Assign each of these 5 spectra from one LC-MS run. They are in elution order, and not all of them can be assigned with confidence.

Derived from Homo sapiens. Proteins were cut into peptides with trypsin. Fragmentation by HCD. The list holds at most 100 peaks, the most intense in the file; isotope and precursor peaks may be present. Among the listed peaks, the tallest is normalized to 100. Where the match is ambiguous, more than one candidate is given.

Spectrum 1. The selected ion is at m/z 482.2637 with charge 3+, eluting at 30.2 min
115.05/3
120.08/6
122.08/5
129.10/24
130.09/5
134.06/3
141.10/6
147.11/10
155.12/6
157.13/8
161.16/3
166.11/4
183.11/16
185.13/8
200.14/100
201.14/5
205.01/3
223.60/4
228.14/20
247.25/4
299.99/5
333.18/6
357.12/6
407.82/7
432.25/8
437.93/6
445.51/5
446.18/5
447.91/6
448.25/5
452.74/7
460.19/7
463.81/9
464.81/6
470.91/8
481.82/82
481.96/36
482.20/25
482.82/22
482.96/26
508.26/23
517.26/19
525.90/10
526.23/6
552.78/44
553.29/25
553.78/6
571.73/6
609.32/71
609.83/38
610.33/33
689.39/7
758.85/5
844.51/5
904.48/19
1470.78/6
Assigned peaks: y1-H2O (129.10), y1-NH3 (130.09), y1 (147.11), int(LA-CO) (157.13), int(LA) (185.13), a2 (200.14), a2 iso1 (201.14), b2 (228.14), y3 (333.18), y4 (432.25), y8²⁺ (452.74), y9-H2O²⁺ (508.26), y9²⁺ (517.26), y10²⁺ (552.78), y10²⁺ iso1 (553.29), y10²⁺ iso2 (553.78), y11²⁺ (609.32), y11²⁺ iso1 (609.83), y11²⁺ iso2 (610.33), y6 (689.39), y8 (904.48)
Best match: NILAESQKEVGEK 0.99
Monoisotopic mass: 1443.7569 Da | Precursor error: +8.5 ppm | Matched intensity: 57% | Order not shown by the fragments: N1-I2, S6-Q7, K8-E9, G11-E12

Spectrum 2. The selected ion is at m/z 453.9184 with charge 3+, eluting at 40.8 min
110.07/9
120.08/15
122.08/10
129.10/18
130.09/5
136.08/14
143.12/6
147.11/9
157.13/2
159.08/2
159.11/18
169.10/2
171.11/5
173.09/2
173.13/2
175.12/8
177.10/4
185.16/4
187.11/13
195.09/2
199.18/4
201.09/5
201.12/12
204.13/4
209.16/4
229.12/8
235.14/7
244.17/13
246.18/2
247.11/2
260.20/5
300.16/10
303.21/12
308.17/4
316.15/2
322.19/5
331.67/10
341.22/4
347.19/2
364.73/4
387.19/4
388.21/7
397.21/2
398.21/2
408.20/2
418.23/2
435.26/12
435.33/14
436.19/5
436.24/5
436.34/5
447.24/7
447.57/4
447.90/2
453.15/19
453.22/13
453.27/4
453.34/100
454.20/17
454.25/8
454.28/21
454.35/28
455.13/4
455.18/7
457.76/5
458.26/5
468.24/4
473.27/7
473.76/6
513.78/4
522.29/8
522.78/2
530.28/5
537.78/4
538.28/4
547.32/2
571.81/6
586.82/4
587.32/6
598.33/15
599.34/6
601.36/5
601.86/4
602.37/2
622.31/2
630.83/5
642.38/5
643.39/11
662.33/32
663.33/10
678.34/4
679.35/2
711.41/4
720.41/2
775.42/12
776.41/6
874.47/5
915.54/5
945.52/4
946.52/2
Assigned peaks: a2 (159.11), b2-H2O (169.10), y1 (175.12), b2 (187.11), int(VEA) (300.16), y2 (303.21), int(SVE) (316.15), y5²⁺ (331.67), int(SVEA) (387.19), y6²⁺ (388.21), b4-H2O (397.21), b5-H2O (468.24), y8²⁺ (473.27), y9²⁺ (537.78), y9²⁺ iso1 (538.28), y10²⁺ (587.32), y5-CH4SO (598.33), y5-CH4SO iso1 (599.34), y11-NH3²⁺ (622.31), y11²⁺ (630.83), y5 (662.33), y5 iso1 (663.33), y6 (775.42), y7 (874.47), y8 (945.52), y8 iso1 (946.52)
Best match: VSVEAVLPM[Oxidation]DKR 0.99
Monoisotopic mass: 1358.7228 Da | Precursor error: +7.8 ppm | Matched intensity: 27% | Order not shown by the fragments: P8-D10

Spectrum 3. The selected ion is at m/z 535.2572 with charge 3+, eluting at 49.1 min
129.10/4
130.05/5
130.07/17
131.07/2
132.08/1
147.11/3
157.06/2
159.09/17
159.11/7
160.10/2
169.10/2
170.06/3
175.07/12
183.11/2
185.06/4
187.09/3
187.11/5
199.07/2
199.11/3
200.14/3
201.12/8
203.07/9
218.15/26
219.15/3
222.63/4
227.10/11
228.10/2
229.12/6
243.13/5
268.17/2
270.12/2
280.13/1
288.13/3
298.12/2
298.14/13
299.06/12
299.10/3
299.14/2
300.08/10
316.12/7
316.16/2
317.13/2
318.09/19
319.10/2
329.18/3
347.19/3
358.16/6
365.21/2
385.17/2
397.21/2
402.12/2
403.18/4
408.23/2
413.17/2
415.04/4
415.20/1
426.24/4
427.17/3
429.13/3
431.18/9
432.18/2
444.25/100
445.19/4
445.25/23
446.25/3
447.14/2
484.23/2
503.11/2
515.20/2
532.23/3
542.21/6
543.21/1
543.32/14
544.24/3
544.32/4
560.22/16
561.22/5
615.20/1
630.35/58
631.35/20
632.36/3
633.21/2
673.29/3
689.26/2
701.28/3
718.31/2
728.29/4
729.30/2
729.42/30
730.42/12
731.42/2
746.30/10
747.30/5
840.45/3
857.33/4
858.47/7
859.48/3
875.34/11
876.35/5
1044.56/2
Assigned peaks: y1-H2O (129.10), y1 (147.11), immonium W (159.09), int(VS-CO) (159.11), immonium W iso1 (160.10), int(VS-H2O) (169.10), a2 (175.07), b2-H2O (185.06), int(VS) (187.11), int(PE-CO) (199.11), y2-H2O (200.14), y2-NH3 (201.12), b2 (203.07), y2 (218.15), y2 iso1 (219.15), y4²⁺ (222.63), int(PE) (227.10), int(DL) (229.12), int(LE) (243.13), b3-H2O (300.08), b3 (318.09), b3 iso1 (319.10), y3-H2O (329.18), y3 (347.19), int(DLE) (358.16), y7²⁺ (365.21), int(VPEA) (397.21), a4 (403.18), b4-H2O (413.17), int(WEV) (415.20), y4-H2O (426.24), b4 (431.18), b4 iso1 (432.18), y4 (444.25), y4 iso1 (445.25), y4 iso2 (446.25), a5 (532.23), b5-H2O (542.21), b5-H2O iso1 (543.21), y5 (543.32), int(DLEW) (544.24), y5 iso1 (544.32), b5 (560.22), b5 iso1 (561.22), y6 (630.35), y6 iso1 (631.35), y6 iso2 (632.36), a6 (718.31), b6-H2O (728.29), b6-H2O iso1 (729.30), y7 (729.42), y7 iso1 (730.42), y7 iso2 (731.42), b6 (746.30), b6 iso1 (747.30), y8-H2O (840.45), b7-H2O (857.33), y8 (858.47), y8 iso1 (859.48), b7 (875.34), b7 iso1 (876.35)
Best match: DSDLEWEVSVPEAK 0.99
Monoisotopic mass: 1602.7413 Da | Precursor error: +5.3 ppm | Matched intensity: 81% | Order not shown by the fragments: D1-S2

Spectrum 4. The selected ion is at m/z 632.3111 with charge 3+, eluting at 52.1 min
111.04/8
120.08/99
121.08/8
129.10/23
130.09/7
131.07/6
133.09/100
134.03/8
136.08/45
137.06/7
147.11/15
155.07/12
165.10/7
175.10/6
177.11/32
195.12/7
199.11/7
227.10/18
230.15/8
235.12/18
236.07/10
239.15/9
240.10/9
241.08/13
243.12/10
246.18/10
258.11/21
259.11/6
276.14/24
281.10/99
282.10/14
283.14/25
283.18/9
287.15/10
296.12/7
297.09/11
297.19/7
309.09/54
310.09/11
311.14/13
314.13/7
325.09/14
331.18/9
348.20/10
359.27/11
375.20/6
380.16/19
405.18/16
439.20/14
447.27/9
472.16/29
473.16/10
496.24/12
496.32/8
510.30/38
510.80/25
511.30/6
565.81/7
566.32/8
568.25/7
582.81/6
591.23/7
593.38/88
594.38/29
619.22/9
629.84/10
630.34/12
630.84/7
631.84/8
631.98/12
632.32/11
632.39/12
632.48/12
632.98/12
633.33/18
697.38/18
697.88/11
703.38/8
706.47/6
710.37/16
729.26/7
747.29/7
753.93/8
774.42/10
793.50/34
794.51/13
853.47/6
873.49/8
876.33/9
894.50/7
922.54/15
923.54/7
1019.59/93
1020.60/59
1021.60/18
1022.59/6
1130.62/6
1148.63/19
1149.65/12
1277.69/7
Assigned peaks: immonium F (120.08), immonium F iso1 (121.08), y1-H2O (129.10), y1-NH3 (130.09), immonium Y (136.08), y1 (147.11), y2 (246.18), int(PES-H2O) (296.12), y5²⁺ (297.19), int(PES) (314.13), int(LPH) (348.20), y3 (359.27), int(PHLV) (447.27), y4 (496.32), y9²⁺ (510.30), y9²⁺ iso1 (510.80), y9²⁺ iso2 (511.30), y10-H2O²⁺ (565.81), y10-H2O²⁺ iso1 (566.32), y5 (593.38), y5 iso1 (594.38), y11-H2O²⁺ (630.34), y11-H2O²⁺ iso1 (630.84), y6 (706.47), b5 (747.29), y7 (793.50), b6 (876.33), y8 (922.54), y8 iso1 (923.54), y9 (1019.59), y9 iso1 (1020.60), y9 iso2 (1021.60), y10-H2O (1130.62), y10 (1148.63), y11 (1277.69)
Best match: FC[Carbamidomethyl]YFQ[Deamidated]EPESLPHLVK 0.98
Monoisotopic mass: 1893.8971 Da | Precursor error: +7.6 ppm | Matched intensity: 44% | Order not shown by the fragments: F1-F4

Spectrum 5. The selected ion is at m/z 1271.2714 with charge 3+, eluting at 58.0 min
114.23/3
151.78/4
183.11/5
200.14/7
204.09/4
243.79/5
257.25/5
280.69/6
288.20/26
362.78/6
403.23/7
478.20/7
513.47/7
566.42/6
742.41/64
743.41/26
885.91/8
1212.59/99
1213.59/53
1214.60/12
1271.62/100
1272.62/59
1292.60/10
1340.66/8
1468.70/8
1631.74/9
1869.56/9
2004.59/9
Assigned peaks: a2 (200.14), y2 (288.20), y3 (403.23), y6 (742.41), y11 (1212.59), y11 iso1 (1213.59), y12 (1340.66), y13 (1468.70), y14 (1631.74)
Best match: QVPEHLPFMGSNDLSDVQWYQQPSNGDPLEDIR 0.60